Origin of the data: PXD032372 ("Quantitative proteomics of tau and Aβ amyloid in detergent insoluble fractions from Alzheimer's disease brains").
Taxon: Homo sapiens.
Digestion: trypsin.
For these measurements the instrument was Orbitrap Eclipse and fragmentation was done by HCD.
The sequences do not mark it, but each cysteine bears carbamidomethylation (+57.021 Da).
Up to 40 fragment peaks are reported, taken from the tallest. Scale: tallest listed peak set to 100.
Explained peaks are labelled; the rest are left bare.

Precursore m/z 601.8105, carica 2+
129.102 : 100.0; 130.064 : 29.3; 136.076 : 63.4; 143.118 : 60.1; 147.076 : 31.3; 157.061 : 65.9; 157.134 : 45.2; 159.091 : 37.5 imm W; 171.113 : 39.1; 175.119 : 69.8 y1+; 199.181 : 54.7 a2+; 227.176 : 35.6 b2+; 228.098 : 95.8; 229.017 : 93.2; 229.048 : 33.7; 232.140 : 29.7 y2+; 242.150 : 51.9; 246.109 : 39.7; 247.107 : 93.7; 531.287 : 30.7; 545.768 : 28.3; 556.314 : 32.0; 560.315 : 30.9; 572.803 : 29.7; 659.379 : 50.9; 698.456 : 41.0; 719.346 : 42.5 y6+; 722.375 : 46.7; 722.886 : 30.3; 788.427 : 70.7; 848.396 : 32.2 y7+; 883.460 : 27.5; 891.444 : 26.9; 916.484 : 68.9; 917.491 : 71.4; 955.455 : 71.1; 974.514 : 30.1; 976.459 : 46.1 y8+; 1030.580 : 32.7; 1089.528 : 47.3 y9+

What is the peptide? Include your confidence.
ILQEAWTEGR
Assignment confidence: confident, 99%
Probably mixed in: SSAIGIENIQEVQEKR [z=3] - b3+ 246.109, y4+ 560.315, y6+ 788.427, y7+ 916.484